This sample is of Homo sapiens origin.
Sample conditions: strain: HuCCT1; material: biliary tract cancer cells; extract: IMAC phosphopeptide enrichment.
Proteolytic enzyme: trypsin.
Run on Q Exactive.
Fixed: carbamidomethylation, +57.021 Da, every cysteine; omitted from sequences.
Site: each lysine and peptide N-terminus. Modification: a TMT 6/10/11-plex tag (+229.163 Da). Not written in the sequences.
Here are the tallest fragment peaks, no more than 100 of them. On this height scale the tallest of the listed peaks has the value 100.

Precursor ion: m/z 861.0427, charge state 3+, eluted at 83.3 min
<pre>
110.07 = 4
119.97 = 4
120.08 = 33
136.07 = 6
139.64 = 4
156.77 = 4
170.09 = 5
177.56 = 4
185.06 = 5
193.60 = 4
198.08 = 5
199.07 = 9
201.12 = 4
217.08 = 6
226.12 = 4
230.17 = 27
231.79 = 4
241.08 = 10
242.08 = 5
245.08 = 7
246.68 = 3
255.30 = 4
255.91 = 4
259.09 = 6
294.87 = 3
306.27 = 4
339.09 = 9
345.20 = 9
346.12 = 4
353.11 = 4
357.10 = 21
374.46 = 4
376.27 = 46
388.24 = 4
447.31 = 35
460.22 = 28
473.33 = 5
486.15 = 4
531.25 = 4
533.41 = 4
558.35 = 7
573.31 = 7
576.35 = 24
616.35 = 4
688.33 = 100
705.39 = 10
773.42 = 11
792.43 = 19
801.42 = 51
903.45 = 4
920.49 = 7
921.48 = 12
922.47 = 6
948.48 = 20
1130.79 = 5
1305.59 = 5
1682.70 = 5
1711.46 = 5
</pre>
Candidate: DDIDLFGS(ph)DDEEESEEAK (confident, 99%)
Mods: phosphorylation on S8
Chemical formula: C99[13C]8H164N21[15N]2O48P
Cleavages seen: 11 of 17
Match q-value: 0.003
Measured neutral mass: 2580.106 Da
Peak labels:
mz,ion
120.08,Imm-F
199.07,internal ES-H2O
217.08,internal ES
230.17,tag ion
241.08,internal EE-H2O
245.08,internal DE
259.09,internal EE
345.20,b1+
346.12,internal EES
376.27,y1+
447.31,y2+
460.22,b2+
558.35,y3-H2O+
573.31,b3+
576.35,y3+
688.33,b4+
705.39,y4+
773.42,a5+
792.43,y5+
801.42,b5+
920.49,a6+
948.48,b6+